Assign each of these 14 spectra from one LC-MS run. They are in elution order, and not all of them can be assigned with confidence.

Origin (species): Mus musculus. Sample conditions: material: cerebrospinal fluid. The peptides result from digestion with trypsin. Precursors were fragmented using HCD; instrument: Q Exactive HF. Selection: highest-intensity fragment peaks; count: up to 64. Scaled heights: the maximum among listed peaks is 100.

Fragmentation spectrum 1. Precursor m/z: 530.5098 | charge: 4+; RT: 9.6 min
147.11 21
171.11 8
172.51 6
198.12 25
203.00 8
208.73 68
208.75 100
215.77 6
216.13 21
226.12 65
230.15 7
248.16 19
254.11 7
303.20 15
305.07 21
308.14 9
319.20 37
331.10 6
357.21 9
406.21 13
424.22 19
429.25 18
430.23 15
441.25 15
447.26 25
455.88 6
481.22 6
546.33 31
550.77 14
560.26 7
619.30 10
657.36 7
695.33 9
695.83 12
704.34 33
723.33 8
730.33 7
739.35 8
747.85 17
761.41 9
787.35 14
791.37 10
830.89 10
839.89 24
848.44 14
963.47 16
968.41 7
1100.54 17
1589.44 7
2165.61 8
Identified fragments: 147.11 -> y1 +K, 248.16 -> y2 +T, 319.20 -> y3 +A, 447.26 -> y4 +Q, 546.33 -> y5 +V, 761.41 -> y7 +SQ, 848.44 -> y8 +S, 963.47 -> y9 +D, 1100.54 -> y10 +H, 550.77 -> y10^2, 619.30 -> y11^2 +H, 704.34 -> y13^2 +P[Oxidation]G, 747.85 -> y14^2 +S, 791.37 -> y15^2 +S, 839.89 -> y16^2 +P, 560.26 -> y16^3, 216.13 -> b2 +SK, 441.25 -> b4 +PQ, 723.33 -> b14^2, 787.35 -> b15^2 +Q, 230.15 -> y2-H2O, 429.25 -> y4-H2O, 430.23 -> y4-NH3, 657.36 -> y6-NH3, 695.83 -> y13-NH3^2, 830.89 -> y16-H2O^2, 198.12 -> b2-H2O, 424.22 -> b4-NH3, 695.33 -> b7-NH3, 226.12 -> int(PQ), 308.14 -> int(P[Oxidation]GH)
Putative peptide: SKPQPSSP[Oxidation]GHHDSSQVQATK
Match confidence: moderate
Other possibilities: none

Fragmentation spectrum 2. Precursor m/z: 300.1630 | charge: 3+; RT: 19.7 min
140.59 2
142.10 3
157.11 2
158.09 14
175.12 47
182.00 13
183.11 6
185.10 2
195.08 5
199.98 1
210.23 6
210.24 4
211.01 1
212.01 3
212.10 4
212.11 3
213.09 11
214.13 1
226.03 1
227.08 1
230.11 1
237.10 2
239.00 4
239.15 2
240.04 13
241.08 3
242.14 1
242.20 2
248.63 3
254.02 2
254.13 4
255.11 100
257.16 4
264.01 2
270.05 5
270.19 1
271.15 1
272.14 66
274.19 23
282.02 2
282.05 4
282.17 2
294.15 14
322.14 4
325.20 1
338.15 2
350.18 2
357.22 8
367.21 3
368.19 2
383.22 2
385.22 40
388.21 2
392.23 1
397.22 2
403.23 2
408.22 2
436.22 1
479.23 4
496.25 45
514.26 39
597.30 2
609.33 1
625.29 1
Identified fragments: 175.12 -> y1 +R, 274.19 -> y2 +V, 403.23 -> y3 +E, 514.26 -> y4 +E[Dehydrated], 392.23 -> y6^2 +RL, 272.14 -> b2 +DR, 385.22 -> b3 +L, 496.25 -> b4 +E[Dehydrated], 248.63 -> b4^2, 625.29 -> b5 +E, 157.11 -> y1-H2O, 158.09 -> y1-NH3, 257.16 -> y2-NH3, 609.33 -> y5-H2O, 383.22 -> y6-H2O^2, 254.13 -> b2-H2O, 255.11 -> b2-NH3, 367.21 -> b3-H2O, 368.19 -> b3-NH3, 479.23 -> b4-NH3, 357.22 -> a3, 597.30 -> a5, 213.09 -> int(E[Dehydrated]E-CO), 241.08 -> int(E[Dehydrated]E), 242.20 -> int(RL-CO), 270.19 -> int(RL)
Putative peptide: DRLE[Dehydrated]EVR
Match confidence: high
Other possibilities: none
Protein match: Apolipoprotein E (Apoe, P08226); Species: Mus musculus

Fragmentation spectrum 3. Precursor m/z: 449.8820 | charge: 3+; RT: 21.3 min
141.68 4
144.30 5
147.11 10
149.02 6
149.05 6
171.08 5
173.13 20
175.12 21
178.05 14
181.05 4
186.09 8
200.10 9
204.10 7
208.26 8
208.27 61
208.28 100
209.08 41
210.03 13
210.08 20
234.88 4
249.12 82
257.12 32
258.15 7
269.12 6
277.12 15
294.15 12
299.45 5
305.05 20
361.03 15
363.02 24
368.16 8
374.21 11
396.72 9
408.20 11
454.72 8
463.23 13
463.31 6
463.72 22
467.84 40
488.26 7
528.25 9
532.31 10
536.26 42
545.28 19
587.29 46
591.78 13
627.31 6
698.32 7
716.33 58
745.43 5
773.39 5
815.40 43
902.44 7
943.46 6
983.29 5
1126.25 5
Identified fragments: 175.12 -> y1 +R, 587.29 -> y5, 294.15 -> y5^2, 716.33 -> y6 +E, 815.40 -> y7 +V, 408.20 -> y7^2, 943.46 -> y8 +Q, 536.26 -> y10^2 +GA, 277.12 -> b2 +FE, 698.32 -> y6-H2O, 463.23 -> y8-H2O^2, 463.72 -> y8-NH3^2, 591.78 -> y11-H2O^2, 249.12 -> a2, 257.12 -> int(GAQ)
Putative peptide: FEGAQVEHSTSR
Match confidence: very high
Other possibilities: none
Protein match: Triggering receptor expressed on myeloid cells 2 (Trem2, Q99NH8); Species: Mus musculus

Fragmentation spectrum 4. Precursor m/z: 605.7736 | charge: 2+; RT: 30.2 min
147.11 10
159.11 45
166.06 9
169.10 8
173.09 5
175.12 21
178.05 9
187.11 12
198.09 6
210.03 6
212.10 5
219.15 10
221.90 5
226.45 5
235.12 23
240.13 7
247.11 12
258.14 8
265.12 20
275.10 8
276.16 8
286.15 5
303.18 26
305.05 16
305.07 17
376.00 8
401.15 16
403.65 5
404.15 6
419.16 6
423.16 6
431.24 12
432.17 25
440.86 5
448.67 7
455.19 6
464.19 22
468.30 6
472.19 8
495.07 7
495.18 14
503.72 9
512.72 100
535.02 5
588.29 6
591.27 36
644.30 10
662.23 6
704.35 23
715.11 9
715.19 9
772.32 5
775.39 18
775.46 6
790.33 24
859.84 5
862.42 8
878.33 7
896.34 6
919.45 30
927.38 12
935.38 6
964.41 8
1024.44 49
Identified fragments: 147.11 -> y1 +K, 276.16 -> y2 +E, 790.33 -> y6, 927.38 -> y7 +H, 464.19 -> y7^2, 1024.44 -> y8 +P, 512.72 -> y8^2, 187.11 -> b2 +SV, 935.38 -> b8, 258.14 -> y2-H2O, 772.32 -> y6-H2O, 455.19 -> y7-H2O^2, 503.72 -> y8-H2O^2, 169.10 -> b2-H2O, 159.11 -> a2
Putative peptide: SVPHFSEEEK plus a sodium ion in place of a proton (+21.982 Da), site not determined
Match confidence: high
Other possibilities: none
Protein match: Neuroendocrine protein 7B2 (Scg5, P12961); Species: Mus musculus

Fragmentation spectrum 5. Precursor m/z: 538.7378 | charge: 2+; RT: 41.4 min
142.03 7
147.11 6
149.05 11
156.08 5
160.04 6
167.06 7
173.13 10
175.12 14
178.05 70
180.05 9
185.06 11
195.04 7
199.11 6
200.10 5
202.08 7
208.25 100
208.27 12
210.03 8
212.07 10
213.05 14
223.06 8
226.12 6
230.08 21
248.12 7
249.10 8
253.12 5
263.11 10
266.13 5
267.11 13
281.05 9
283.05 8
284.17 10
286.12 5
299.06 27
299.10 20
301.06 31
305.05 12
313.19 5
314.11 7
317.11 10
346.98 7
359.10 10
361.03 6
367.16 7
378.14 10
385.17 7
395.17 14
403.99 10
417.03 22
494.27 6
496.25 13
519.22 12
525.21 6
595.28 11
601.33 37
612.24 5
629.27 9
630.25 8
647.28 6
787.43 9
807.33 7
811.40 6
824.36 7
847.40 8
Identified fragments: 253.12 -> y2 +FS, 519.22 -> y4 +HE, 647.28 -> y5 +Q, 847.40 -> y7 +SI, 230.08 -> b2 +DN, 317.11 -> b3 +S, 824.36 -> b7, 629.27 -> y5-H2O, 630.25 -> y5-NH3, 212.07 -> b2-H2O, 213.05 -> b2-NH3, 299.10 -> b3-H2O, 807.33 -> b7-NH3, 202.08 -> a2
Putative peptide: DNSIQHEFS
Match confidence: very high
Other possibilities: none
Protein match: Thy-1 membrane glycoprotein (Thy1, P01831); Species: Mus musculus

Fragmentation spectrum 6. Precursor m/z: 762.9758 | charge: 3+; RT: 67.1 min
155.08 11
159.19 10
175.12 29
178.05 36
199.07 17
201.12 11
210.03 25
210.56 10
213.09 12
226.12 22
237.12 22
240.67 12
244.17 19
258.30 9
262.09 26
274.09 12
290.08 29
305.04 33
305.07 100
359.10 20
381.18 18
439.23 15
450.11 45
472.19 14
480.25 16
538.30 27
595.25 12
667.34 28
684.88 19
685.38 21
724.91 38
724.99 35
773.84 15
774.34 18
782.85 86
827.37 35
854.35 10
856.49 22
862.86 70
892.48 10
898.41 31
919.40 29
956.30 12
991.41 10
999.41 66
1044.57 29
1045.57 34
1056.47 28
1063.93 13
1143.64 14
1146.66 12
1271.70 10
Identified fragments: no ion series assigned
Putative peptide: not identified

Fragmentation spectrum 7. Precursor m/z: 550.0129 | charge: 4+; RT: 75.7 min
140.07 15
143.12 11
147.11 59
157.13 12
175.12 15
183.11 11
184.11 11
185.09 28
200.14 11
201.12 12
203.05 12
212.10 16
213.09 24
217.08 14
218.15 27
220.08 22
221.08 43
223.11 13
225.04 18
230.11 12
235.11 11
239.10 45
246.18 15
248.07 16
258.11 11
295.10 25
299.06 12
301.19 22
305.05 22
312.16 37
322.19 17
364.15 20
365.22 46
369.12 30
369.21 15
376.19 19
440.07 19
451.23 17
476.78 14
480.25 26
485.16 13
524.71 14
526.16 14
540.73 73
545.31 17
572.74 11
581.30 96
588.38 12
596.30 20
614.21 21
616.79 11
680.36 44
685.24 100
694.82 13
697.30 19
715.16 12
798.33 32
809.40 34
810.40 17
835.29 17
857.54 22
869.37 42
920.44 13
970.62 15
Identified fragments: 147.11 -> y1 +K, 218.15 -> y2 +A, 365.22 -> y3 +F, 183.11 -> y3^2, 480.25 -> y4 +D, 581.30 -> y5 +T, 680.36 -> y6 +V, 809.40 -> y7 +E, 596.30 -> y15^3, 248.07 -> b2 +C[Carbamidomethyl]S, 526.16 -> b4 +YD, 524.71 -> b8^2, 694.82 -> b11^2 +LVQ, 200.14 -> y2-H2O, 201.12 -> y2-NH3, 920.44 -> y8-NH3, 572.74 -> b9-NH3^2, 220.08 -> a2, 364.15 -> int(TDF)
Putative peptide: C[Carbamidomethyl]SYDEHAK[Carbamidomethyl]LVQEVTDFAK
Match confidence: very low
Other possibilities: C[Carbamidomethyl]SYDEH[Carbamidomethyl]AKLVQEVTDFAK - very low; C[Carbamidomethyl]SYDE[Carbamidomethyl]HAKLVQEVTDFAK - very low
The doubt is over which residue is modified.

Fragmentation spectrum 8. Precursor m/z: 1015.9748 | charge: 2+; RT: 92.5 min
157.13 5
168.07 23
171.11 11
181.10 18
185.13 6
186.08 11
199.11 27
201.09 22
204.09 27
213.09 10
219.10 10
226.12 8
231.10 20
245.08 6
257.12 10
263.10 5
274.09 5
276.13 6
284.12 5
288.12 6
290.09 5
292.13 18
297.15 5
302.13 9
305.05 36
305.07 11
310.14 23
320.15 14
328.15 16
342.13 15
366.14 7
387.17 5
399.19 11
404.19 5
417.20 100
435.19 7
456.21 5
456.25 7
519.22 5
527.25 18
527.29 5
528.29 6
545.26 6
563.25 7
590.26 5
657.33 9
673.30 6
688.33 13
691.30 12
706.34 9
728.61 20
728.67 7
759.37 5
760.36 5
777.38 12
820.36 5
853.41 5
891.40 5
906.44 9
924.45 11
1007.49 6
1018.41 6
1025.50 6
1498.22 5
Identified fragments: 219.10 -> y2 +EA, 320.15 -> y3 +T, 417.20 -> y4 +P, 545.26 -> y5 +Q, 185.13 -> b2 +AL, 706.34 -> b6, 777.38 -> b7 +A, 924.45 -> b8 +F, 1025.50 -> b9 +T, 201.09 -> y2-H2O, 302.13 -> y3-H2O, 399.19 -> y4-H2O, 527.25 -> y5-H2O, 688.33 -> b6-H2O, 759.37 -> b7-H2O, 906.44 -> b8-H2O, 1007.49 -> b9-H2O, 157.13 -> a2, 288.12 -> int(TAD), 310.14 -> int(PTE-H2O), 328.15 -> int(PTE), 404.19 -> int(FQQ), 435.19 -> int(FTAD), 456.21 -> int(QPTE), 519.22 -> int(DFQQ)
Putative peptide: ALYQTEAFTADFQQPTEA
Match confidence: very high
Other possibilities: none

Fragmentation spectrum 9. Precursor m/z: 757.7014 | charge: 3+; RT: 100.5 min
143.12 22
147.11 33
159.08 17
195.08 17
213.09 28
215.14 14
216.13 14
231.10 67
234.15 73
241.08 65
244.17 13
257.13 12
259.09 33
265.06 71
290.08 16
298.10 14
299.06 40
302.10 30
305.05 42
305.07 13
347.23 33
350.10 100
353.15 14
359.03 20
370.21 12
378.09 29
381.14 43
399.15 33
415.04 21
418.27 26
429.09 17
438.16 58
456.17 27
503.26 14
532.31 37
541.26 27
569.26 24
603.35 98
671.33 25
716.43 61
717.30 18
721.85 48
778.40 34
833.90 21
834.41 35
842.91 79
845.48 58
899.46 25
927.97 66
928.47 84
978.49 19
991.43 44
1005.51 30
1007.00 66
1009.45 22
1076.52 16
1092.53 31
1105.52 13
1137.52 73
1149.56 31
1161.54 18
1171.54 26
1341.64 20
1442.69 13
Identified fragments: no ion series assigned
Putative peptide: no peptide assigned

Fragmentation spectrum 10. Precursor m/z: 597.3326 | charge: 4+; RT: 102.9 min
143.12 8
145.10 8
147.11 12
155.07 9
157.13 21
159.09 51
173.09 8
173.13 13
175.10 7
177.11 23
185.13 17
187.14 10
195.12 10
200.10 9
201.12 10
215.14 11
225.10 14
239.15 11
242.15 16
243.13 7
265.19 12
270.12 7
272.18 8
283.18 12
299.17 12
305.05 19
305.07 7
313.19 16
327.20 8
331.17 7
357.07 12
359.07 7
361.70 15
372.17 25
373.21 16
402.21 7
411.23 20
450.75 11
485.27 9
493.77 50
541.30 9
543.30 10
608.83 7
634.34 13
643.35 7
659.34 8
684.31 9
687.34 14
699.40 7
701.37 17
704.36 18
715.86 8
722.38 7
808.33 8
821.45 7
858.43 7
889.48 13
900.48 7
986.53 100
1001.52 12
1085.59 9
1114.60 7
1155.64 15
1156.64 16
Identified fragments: 402.21 -> y3 +HVF, 889.48 -> y7, 986.53 -> y8 +P, 493.77 -> y8^2, 1085.59 -> y9 +V, 543.30 -> y9^2, 1156.64 -> y10 +A, 699.40 -> y12^2 +LQ, 185.13 -> b2 +LA, 541.30 -> b5 +LEN, 704.36 -> b6 +Y, 634.34 -> y11-NH3^2, 687.34 -> b6-NH3, 900.48 -> b8-H2O, 157.13 -> a2, 299.17 -> int(QAV), 313.19 -> int(ALQ), 722.38 -> int(PPRPHH)
Putative peptide: LALENYITALQAVPPRPHHVF
Match confidence: high
Other possibilities: none
Protein match: Amyloid-beta precursor protein (App, P12023); Species: Mus musculus

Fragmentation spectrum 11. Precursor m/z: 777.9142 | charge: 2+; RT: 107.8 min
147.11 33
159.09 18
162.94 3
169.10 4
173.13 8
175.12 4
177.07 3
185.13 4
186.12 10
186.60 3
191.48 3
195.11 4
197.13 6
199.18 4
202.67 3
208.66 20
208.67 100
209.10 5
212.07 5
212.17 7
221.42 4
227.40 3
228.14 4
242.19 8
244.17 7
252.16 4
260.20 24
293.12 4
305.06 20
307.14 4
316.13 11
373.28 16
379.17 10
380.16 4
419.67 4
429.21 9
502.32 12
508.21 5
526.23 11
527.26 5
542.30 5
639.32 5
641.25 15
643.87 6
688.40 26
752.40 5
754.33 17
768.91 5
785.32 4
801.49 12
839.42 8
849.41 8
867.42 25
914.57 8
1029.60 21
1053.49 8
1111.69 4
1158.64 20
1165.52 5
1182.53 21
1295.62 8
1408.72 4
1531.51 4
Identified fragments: 147.11 -> y1 +K, 260.20 -> y2 +L, 373.28 -> y3 +I, 502.32 -> y4 +E, 688.40 -> y5 +W, 801.49 -> y6 +I, 914.57 -> y7 +L, 1029.60 -> y8 +D, 1158.64 -> y9 +E, 643.87 -> y10^2 +K, 212.07 -> b2 +N[Ammonia-loss]N, 526.23 -> b5 +GKE, 641.25 -> b6 +D, 754.33 -> b7 +L, 867.42 -> b8 +I, 1053.49 -> b9 +W, 527.26 -> b9^2, 1182.53 -> b10 +E, 1295.62 -> b11 +I, 1408.72 -> b12 +L, 242.19 -> y2-H2O, 379.17 -> b4-H2O, 380.16 -> b4-NH3, 508.21 -> b5-H2O, 849.41 -> b8-H2O, 1165.52 -> b10-NH3, 639.32 -> b11-H2O^2, 839.42 -> a8, 768.91 -> parent-H2O^2, 186.12 -> int(GK), 316.13 -> int(WE), 429.21 -> int(IWE), 542.30 -> int(LIWE), 159.09 -> imm(W)
Putative peptide: N[Ammonia-loss]NGKEDLIWEILK
Match confidence: very low
Other possibilities: NN[Ammonia-loss]GKEDLIWEILK - very low
The doubt is over which residue is modified.

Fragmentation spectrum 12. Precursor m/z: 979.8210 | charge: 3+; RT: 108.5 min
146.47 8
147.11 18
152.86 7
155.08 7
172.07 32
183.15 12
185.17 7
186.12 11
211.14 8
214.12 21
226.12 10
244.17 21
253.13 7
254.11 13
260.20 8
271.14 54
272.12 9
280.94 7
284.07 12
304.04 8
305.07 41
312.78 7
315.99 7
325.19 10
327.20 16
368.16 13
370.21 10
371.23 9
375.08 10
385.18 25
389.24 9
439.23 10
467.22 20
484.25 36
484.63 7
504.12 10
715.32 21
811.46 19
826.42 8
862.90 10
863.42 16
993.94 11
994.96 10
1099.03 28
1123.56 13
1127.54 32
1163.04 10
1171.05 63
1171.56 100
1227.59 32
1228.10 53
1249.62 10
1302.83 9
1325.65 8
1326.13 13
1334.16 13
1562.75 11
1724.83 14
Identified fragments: 147.11 -> y1 +K, 260.20 -> y2 +I, 389.24 -> y3 +E, 862.90 -> y14^2, 1099.03 -> y18^2, 1127.54 -> y19^2 +G, 1171.05 -> y20^2 +S, 1227.59 -> y21^2 +I, 1334.16 -> y23^2 +NV, 172.07 -> b2 +NG, 271.14 -> b3 +V, 385.18 -> b4 +N, 484.25 -> b5 +V, 371.23 -> y3-H2O, 1325.65 -> y23-NH3^2, 253.13 -> b3-H2O, 254.11 -> b3-NH3, 368.16 -> b4-NH3, 467.22 -> b5-NH3, 155.08 -> int(GP), 183.15 -> int(PI-CO), 186.12 -> int(VN-CO), 211.14 -> int(PI), 214.12 -> int(VN), 327.20 -> int(NVI), 370.21 -> int(GVNV), 1171.56 -> y20^2+i, 1228.10 -> y21^2+i
Putative peptide: NGVNVISGPIFDYN[Ammonia-loss]YNGLRDIEDEIK
Match confidence: very low
Other possibilities: NGVNVISGPIFDYNYN[Ammonia-loss]GLRDIEDEIK - very low
The doubt is over which residue is modified.

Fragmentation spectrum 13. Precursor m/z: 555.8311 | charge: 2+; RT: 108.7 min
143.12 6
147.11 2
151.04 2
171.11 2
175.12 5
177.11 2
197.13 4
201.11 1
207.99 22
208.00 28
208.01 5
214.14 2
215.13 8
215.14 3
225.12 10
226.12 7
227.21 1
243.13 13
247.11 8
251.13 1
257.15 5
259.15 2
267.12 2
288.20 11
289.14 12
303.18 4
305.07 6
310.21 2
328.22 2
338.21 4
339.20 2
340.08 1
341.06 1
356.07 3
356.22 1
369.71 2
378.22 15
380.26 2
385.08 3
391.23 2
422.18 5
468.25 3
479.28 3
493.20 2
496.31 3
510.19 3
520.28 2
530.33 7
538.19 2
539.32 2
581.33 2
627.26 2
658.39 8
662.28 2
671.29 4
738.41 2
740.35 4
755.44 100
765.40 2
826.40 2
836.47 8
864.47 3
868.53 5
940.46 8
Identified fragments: 175.12 -> y1 +R, 288.20 -> y2 +I, 530.33 -> y4 +LE, 658.39 -> y5 +Q, 755.44 -> y6 +P, 378.22 -> y6^2, 868.53 -> y7 +L, 243.13 -> b2 +[Formyl]-LT, 356.22 -> b3 +L, 581.33 -> b5 +PQ, 738.41 -> y6-NH3, 369.71 -> y6-NH3^2, 225.12 -> b2-H2O, 338.21 -> b3-H2O, 215.14 -> a2, 328.22 -> a3, 226.12 -> int(PQ), 339.20 -> int(LPQ), 468.25 -> int(PQLE)
Putative peptide: [Formyl]-LTLPQLEIR
Match confidence: moderate
Other possibilities: LT[Formyl]LPQLEIR - very low
The doubt is over which residue is modified.
Protein match: Angiotensinogen (Agt, P11859); Species: Mus musculus

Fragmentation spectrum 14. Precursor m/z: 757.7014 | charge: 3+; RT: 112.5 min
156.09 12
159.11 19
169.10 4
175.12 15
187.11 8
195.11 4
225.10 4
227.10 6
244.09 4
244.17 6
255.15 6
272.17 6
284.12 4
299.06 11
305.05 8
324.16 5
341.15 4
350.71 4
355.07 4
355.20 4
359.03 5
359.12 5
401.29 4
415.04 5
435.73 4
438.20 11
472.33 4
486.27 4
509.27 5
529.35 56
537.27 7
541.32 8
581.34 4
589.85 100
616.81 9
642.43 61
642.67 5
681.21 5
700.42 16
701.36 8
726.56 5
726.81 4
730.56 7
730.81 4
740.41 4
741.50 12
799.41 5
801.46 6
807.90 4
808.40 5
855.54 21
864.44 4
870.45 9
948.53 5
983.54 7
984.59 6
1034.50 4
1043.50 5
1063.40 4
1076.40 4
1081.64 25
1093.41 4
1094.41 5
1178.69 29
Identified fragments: 175.12 -> y1 +R, 401.29 -> y3 +LL, 472.33 -> y4 +A, 529.35 -> y5 +G, 642.43 -> y6 +L, 741.50 -> y7 +V, 855.54 -> y8 +N, 984.59 -> y9 +E, 1081.64 -> y10 +P, 541.32 -> y10^2, 1178.69 -> y11 +P, 589.85 -> y11^2, 187.11 -> b2 +SV, 1093.41 -> b10, 581.34 -> y11-NH3^2, 169.10 -> b2-H2O, 284.12 -> b3-H2O, 159.11 -> a2, 195.11 -> int(PP), 227.10 -> int(PE), 244.09 -> int(DQ), 324.16 -> int(PPE), 341.15 -> int(PEN), 359.12 -> int(DQD), 438.20 -> int(PPEN), 537.27 -> int(PPENV), 1094.41 -> b10+i
Putative peptide: SVDQDLGPEVPPENVLGALLR and an iron(III) ion in place of three protons (+52.911 Da), position not fixed by the fragments
Match confidence: high
Other possibilities: none
Protein match: ProSAAS (Pcsk1n, Q9QXV0); Species: Mus musculus